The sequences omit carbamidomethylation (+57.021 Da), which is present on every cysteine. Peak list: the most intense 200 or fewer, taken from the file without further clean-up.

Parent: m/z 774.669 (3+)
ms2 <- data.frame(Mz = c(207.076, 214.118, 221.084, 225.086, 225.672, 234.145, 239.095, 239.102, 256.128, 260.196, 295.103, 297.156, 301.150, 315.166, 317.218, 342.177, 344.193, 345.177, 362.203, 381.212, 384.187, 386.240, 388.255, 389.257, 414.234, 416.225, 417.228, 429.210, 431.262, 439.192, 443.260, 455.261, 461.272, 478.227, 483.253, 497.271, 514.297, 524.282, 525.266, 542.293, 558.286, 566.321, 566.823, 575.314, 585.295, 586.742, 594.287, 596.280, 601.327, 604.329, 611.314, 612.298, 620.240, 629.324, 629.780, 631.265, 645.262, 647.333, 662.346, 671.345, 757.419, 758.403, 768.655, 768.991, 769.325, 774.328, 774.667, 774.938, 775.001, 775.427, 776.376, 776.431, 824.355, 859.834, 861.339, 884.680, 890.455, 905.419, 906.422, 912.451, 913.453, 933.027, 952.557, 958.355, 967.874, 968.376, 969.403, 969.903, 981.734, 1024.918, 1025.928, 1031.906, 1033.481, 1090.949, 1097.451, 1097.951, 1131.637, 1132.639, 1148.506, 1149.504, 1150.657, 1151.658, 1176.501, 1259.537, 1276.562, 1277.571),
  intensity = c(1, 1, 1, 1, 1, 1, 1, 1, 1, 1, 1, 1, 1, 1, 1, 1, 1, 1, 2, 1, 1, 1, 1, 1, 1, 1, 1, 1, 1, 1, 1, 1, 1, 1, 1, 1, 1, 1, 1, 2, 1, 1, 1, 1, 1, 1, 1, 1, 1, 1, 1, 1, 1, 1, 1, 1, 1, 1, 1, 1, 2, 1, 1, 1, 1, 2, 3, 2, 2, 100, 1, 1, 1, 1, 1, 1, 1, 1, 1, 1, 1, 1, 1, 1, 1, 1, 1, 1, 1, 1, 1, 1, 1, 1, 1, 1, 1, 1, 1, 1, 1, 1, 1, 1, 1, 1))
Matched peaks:
| m/z | ion |
|---|---|
| 260.196 | y2 |
| 317.218 | y3 |
| 344.193 | a3 |
| 388.255 | y4 |
| 389.257 | y4 13C |
| 429.210 | b4 |
| 604.329 | y6 |
| 629.780 | y12-H2O++ |
| 645.262 | b11++ |
| 774.667 | precursor+++ |
| 775.001 | precursor+++ 13C |
| 776.376 | y8 |
| 859.834 | b15++ |
| 905.419 | y9 |
| 906.422 | y9 13C |
| 967.874 | b17++ |
| 968.376 | b17++ 13C |
| 1031.906 | b19++ |
| 1033.481 | y10 |
| 1097.451 | y20++ |
| 1097.951 | y20++ 13C |
| 1148.506 | y11 |
| 1149.504 | y11 13C |
| 1259.537 | y12-NH3 |
| 1276.562 | y12 |
| 1277.571 | y12 13C |
Candidate: KDQGGYT[Formyl]MHQDQEGDTDAGLK - medium / K[Formyl]DQGGYTMHQDQEGDTDAGLK - very low
The doubt is over which residue is modified.
Observed mass: 2320.985 Da

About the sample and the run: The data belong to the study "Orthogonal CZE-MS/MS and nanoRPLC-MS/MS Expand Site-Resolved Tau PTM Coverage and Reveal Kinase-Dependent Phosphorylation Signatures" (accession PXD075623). The sample analysed here came from Homo sapiens. Recombinant human tau isoforms (2N4R, 1N4R, 0N3R) were phosphorylated in vitro by different kinases (GSK3β, TTBK1, DYRK1A, CDK) or left untreated, to map kinase-specific phosphorylation, acetylation and methylation sites. Digests were analyzed by both CZE-MS/MS and nanoRPLC-MS/MS in technical triplicates, and site lists were compiled across platforms. The sample: material: recombinant tau protein; treatment: GSK3β in vitro phosphorylation; tau isoform: 2N4R. Proteins were subjected to digestion with trypsin. The measurements used Orbitrap Exploris 480 as the mass spectrometer and HCD for fragmentation.